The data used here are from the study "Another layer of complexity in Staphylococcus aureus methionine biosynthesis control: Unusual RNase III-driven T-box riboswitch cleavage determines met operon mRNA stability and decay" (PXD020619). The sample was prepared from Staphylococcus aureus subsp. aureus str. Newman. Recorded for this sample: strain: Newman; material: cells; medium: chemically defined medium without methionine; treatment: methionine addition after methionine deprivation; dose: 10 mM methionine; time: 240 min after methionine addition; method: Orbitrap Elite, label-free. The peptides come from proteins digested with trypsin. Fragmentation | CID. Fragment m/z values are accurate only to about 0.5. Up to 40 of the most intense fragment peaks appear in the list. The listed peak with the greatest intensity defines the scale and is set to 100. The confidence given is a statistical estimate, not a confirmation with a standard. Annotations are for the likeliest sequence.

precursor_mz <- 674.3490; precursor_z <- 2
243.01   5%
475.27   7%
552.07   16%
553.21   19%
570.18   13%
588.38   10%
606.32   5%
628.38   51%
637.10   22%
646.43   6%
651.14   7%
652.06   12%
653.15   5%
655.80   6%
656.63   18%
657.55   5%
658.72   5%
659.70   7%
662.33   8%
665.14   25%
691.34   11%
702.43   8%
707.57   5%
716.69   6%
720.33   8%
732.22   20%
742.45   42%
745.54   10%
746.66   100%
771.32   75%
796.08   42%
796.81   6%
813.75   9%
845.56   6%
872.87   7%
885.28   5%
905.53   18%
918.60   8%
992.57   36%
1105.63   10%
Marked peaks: 628.38 (y5), 742.45 (y6), 905.53 (y7), 992.57 (y8), 1105.63 (y9), 553.21 (y9(2+)), 606.32 (b5), 720.33 (b6), 588.38 (b5-H2O), 702.43 (b6-H2O), 918.60 (a8)
Possible sequences:
* ELISYNPENIR, probability 99%
Mods: none
Elemental formula: C59H94N16O20
Monoisotopic mass: 1346.6830 Da
Explained intensity: 31%
Backbone bonds with an ion: 5 of 10
Protein: Capsular polysaccharide biosynthesis protein CapI (capI, A0A0H3KA17)
Residues: 238-248
Organism: Staphylococcus aureus